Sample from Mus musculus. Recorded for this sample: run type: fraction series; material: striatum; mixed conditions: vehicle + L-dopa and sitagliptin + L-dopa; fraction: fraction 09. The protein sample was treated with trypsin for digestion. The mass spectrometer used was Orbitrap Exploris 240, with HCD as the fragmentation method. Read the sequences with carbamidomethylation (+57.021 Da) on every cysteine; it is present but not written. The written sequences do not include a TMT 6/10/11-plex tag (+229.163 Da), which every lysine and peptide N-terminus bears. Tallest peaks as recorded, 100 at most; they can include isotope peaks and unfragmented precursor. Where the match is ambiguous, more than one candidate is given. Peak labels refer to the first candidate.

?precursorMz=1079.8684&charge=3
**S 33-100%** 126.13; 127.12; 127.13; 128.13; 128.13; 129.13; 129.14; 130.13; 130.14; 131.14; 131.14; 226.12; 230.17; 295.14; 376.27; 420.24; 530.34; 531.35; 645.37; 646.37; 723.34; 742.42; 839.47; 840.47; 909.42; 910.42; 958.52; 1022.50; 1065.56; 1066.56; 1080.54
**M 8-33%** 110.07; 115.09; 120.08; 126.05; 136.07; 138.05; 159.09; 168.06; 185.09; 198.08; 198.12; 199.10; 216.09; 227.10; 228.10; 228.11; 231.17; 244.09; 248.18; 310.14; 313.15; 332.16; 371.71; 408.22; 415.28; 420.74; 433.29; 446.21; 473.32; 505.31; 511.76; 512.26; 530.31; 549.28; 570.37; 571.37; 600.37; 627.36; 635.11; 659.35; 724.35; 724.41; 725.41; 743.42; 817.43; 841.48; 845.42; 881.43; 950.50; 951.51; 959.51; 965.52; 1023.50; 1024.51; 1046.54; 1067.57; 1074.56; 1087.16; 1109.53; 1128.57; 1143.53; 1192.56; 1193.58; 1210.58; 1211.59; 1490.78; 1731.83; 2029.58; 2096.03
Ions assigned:
m/z 120.08: immonium F
m/z 126.13: tag reporter
m/z 127.12: tag reporter
m/z 127.13: tag reporter
m/z 128.13: tag reporter
m/z 128.13: tag reporter
m/z 129.13: tag reporter
m/z 129.14: tag reporter
m/z 130.13: tag reporter
m/z 130.14: tag reporter
m/z 131.14: tag reporter
m/z 131.14: tag reporter
m/z 159.09: immonium W
m/z 230.17: tag ion
m/z 231.17: tag ion M+1
m/z 295.14: int PQS-H2O
m/z 310.14: int PPN(deam)
m/z 313.15: int PQS
m/z 371.71: y5++
m/z 420.24: y6++
m/z 420.74: y6++ M+1
m/z 473.32: y2
m/z 530.31: int N(deam)GK
m/z 530.34: y3
m/z 531.35: y3 M+1
m/z 549.28: b3
m/z 627.36: y4-H2O
m/z 645.37: y4
m/z 646.37: y4 M+1
m/z 659.35: b5-CH4SO
m/z 723.34: b5
m/z 724.35: b5 M+1
m/z 724.41: int PPN(deam)GK
m/z 725.41: int PPN(deam)GK M+1
m/z 742.42: y5
m/z 743.42: y5 M+1
m/z 839.47: y6
m/z 840.47: y6 M+1
m/z 845.42: b6-CH4SO
m/z 881.43: a6
m/z 909.42: b6
m/z 910.42: b6 M+1
m/z 950.50: y7-H2O
m/z 951.51: y7-H2O M+1
m/z 1022.50: b7
m/z 1023.50: b7 M+1
m/z 1024.51: b7 M+2
m/z 1065.56: y8
m/z 1066.56: y8 M+1
m/z 1067.57: y8 M+2
m/z 1109.53: b8
m/z 1192.56: b9-H2O
m/z 1193.58: b9-H2O M+1
m/z 1210.58: b9
m/z 1211.59: b9 M+1
m/z 1490.78: y12
Assignment: TAM(ox)SSWLSTFTTSTPQSLPEPPN(deam)GKP - good, 90%
Modifications: oxidation on M3 and deamidation on N23
Calculated mass: 3236.6317 Da
Cleavages seen: 13 of 25
Protein: Late secretory pathway protein AVL9 homolog (Avl9, Q80U56)
Protein's organism: Mus musculus
Measured neutral mass: 3236.583 Da